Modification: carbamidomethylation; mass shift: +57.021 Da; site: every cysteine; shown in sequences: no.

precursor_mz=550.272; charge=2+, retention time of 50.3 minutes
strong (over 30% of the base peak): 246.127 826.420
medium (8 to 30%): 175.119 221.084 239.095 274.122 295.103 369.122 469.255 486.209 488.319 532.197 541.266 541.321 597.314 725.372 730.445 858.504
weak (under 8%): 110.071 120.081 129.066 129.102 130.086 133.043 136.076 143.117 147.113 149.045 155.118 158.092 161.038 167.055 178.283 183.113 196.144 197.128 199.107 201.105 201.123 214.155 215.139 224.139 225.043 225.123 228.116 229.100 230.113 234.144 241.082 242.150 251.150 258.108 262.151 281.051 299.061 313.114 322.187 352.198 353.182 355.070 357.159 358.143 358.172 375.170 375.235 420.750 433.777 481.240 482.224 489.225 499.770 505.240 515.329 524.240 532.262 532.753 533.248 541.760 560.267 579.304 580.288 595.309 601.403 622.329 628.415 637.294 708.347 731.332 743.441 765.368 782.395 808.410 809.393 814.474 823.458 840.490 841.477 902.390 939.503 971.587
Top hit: CITQQFFR
Confidence in the match: very high
Competing matches: n/a
Elemental formula: C49H74N14O13S; Calculated mass: 1098.5280 Da; Share of listed intensity explained: 50%; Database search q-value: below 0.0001; Protein match: EF-hand calcium-binding domain-containing protein 4B (CRACR2A, Q9BSW2); Position in protein: 609-616; Stretches of unproven order: none
Peak annotations: imm F = 120.081, a1 = 133.043, y1-NH3 = 158.092, y1 = 175.119, int(IT-H2O) = 197.128, int(IT) = 215.139, int(TQ) = 230.113, a2 = 246.127, b2 = 274.122, y2 = 322.187, b3-H2O = 357.159, int(TQQ) = 358.172, b3 = 375.170, y3 = 469.255, int(TQQF) = 505.240, p-H2O^2+ = 541.266, p-NH3^2+ = 541.760, y4-H2O = 579.304, y4-NH3 = 580.288, y4 = 597.314, y5-NH3 = 708.347, y5 = 725.372, y6-H2O = 808.410, y6-NH3 = 809.393, y6 = 826.420, y7 = 939.503

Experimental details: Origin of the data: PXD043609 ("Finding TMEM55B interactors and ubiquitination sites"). Sample organism: Homo sapiens. Recorded for this sample: strain: U2OS; material: cells; genotype: overexpression of TMEM55B-GFP; extract: GFP immunoprecipitation, gel bands. The sample was digested using trypsin. Spectra were acquired by HCD fragmentation; the instrument was Orbitrap Fusion Lumos.